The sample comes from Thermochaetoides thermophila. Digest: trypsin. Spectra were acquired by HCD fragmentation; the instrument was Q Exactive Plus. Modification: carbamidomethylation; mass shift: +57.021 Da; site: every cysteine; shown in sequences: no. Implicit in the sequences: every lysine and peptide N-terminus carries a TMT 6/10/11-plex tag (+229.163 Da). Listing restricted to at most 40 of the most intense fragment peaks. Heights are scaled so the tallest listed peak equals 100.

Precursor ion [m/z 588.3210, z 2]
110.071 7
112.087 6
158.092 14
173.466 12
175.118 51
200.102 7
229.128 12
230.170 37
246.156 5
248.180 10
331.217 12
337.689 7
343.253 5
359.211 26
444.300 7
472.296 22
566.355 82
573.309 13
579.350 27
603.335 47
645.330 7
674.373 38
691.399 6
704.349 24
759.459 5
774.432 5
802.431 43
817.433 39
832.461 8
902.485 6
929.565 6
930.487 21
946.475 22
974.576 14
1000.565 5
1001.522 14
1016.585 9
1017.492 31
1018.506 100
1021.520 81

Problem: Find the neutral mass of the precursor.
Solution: Multiplying (m/z − 1.00728) by 2 gives a neutral mass of 1174.627 Da.

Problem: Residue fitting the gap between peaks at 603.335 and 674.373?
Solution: Observed 71.038, residue mass 71.037, matched to alanine (A).

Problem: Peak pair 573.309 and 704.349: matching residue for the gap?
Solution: The difference is 131.040, which corresponds to methionine (M), residue mass 131.040.

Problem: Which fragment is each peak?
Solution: [(175.118, "y1 +R"), (246.156, "y2 +A"), (573.309, "y5 +AQQ"), (704.349, "y6 +M"), (817.433, "y7 +L"), (359.211, "b1 +E"), (472.296, "b2 +L"), (603.335, "b3 +M"), (674.373, "b4 +A"), (802.431, "b5 +Q"), (930.487, "b6 +Q"), (1001.522, "b7 +A"), (158.092, "y1-NH3"), (229.128, "y2-NH3"), (331.217, "a1"), (444.300, "a2"), (774.432, "a5"), (200.102, "internal AQ"), (112.087, "R-NH3 immonium"), (230.170, "intact tag")]

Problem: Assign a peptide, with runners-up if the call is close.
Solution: ELMAQQAR
Estimated probability: 99%

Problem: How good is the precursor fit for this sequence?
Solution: Taking 588.3238 as the calculated m/z, the error equals -4.8 ppm.

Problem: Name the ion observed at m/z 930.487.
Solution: The ion at m/z 930.487 is b6, corresponding to the first 6 residues (ELMAQQ), charge 1+.

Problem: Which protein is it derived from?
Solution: Phosphotransferase-like protein (CTHT_0056520, G0SCA4, Chaetomium thermophilum), residues 408 to 415.